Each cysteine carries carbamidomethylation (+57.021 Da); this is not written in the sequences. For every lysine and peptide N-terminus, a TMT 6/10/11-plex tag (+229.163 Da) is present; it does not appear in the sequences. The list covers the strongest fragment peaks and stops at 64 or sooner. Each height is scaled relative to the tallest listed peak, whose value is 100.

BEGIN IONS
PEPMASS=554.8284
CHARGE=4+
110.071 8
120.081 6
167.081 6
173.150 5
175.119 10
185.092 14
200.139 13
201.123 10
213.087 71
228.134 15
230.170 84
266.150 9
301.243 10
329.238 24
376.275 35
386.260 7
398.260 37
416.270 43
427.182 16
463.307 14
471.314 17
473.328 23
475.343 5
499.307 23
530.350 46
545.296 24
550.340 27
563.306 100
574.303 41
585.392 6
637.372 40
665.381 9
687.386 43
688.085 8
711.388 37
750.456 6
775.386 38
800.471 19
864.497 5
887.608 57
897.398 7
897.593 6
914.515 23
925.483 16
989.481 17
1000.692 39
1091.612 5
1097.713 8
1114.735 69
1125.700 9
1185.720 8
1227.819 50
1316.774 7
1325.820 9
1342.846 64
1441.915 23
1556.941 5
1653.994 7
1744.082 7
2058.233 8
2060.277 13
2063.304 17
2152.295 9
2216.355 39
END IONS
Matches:
* VSM(ox)PDVDLNLKGPK [99%]
Formula: C90[13C]12H173N20[15N]3O28S | Calculated mass: 2215.2855 Da | Precursor mass error: -0.4 ppm | Protein match: Neuroblast differentiation-associated protein AHNAK (AHNAK, Q09666) | Protein's organism: Homo sapiens | Precursor neutral mass: 2215.284 Da | Residues the ladder does not order: none
Matched peaks:
  185.092 internal PD-CO
  200.139 internal LN-CO
  213.087 internal PD
  228.134 internal LN
  230.170 cleaved tag
  301.243 a1+
  329.238 b1+
  376.275 y1+
  398.260 b2-H2O+
  416.270 b2+
  427.182 internal PDVD
  473.328 y2+
  499.307 b3-CH4SO+
  530.350 y3+
  545.296 b3-H2O+
  563.306 b3+
  585.392 internal NLK
  711.388 b5-CH4SO+
  775.386 b5+
  887.608 y4+
  925.483 b7-CH4SO+
  989.481 b7+
  1000.692 y5+
  1097.713 y6-NH3+
  1114.735 y6+
  1227.819 y7+
  1325.820 y8-NH3+
  1342.846 y8+
  1441.915 y9+
  1556.941 y10+
  1653.994 y11+

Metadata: The sample comes from Homo sapiens. Digest: trypsin. Tandem mass spectra were obtained on Q Exactive HF-X. Charge deconvolution was applied to those fragments whose charge was readable.